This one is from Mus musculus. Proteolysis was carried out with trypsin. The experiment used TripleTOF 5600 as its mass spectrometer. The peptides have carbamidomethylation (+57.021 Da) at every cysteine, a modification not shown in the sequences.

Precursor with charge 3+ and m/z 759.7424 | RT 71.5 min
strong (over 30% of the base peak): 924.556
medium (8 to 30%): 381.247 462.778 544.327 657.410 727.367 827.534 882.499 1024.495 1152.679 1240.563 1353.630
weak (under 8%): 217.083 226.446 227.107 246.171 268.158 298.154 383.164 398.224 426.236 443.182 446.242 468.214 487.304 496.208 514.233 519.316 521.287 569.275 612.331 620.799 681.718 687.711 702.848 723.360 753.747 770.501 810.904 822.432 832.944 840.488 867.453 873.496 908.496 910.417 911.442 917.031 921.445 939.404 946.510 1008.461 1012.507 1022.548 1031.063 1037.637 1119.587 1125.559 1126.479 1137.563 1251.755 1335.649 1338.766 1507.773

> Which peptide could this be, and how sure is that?
SEPEAPGSALSVDLPGLLGQLAR
ID confidence: secure
Competing matches: n/a

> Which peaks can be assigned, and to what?
924.556,y9
544.327,y5
462.778,y9^2+
1240.563,b13
1152.679,y11
657.410,y6
882.499,y18^2+
1353.630,b14
1037.637,y10
1008.461,b11-H2O
1031.063,y21^2+
217.083,b2
770.501,y7
443.182,b4
487.304,y4
496.208,b5-H2O
873.496,y18-H2O^2+
1251.755,y12
1338.766,y13
1335.649,b14-H2O
426.236,int PGSAL
753.747,precursor-H2O^3+
921.445,b10-H2O
1022.548,y21-NH3^2+
1125.559,b12